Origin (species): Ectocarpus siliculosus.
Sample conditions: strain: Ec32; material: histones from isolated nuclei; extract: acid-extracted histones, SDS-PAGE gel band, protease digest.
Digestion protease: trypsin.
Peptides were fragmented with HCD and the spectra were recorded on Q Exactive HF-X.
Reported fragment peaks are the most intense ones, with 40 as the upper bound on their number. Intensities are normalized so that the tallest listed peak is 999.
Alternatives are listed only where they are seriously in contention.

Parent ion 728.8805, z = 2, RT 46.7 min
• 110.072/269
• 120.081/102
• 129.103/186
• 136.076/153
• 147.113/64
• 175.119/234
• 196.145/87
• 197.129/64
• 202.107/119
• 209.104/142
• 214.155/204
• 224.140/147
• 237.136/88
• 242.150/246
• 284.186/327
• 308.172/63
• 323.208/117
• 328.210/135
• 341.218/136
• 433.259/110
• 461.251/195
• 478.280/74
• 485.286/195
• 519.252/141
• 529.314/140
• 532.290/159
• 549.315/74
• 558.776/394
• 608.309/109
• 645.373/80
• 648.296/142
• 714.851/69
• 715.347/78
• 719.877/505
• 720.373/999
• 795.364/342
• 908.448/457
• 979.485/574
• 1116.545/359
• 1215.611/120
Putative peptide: QLVHALFESGAER
Confidence: very strong
Lower-ranked matches: none close
Modified residues: none
Theoretical neutral mass: 1455.7470 Da
Mass error: -0.4 ppm
Matched intensity: 79%
Protein: Large ribosomal subunit protein bL17c (Esi_0063_0061, D7G590)
Protein's organism: Ectocarpus siliculosus
Precursor neutral mass: 1455.746 Da
Order not shown by the fragments: Q1-L2, S9-E12
Peaks accounted for:
ion	m/z
immonium H	110.07
immonium F	120.08
y1	175.12
int(HA)	209.10
a2	214.16
b2-H2O	224.14
int(VH)	237.14
b2	242.15
int(VHA)	308.17
b3-H2O	323.21
b3	341.22
b4-NH3	461.25
b4	478.28
y5	519.25
b5-NH3	532.29
b5	549.32
y10²⁺	558.78
y11²⁺	608.31
b6-NH3	645.37
y6	648.30
parent-H2O²⁺	719.88
parent-NH3²⁺	720.37
y7	795.36
y8	908.45
y9	979.49
y10	1116.55
y11	1215.61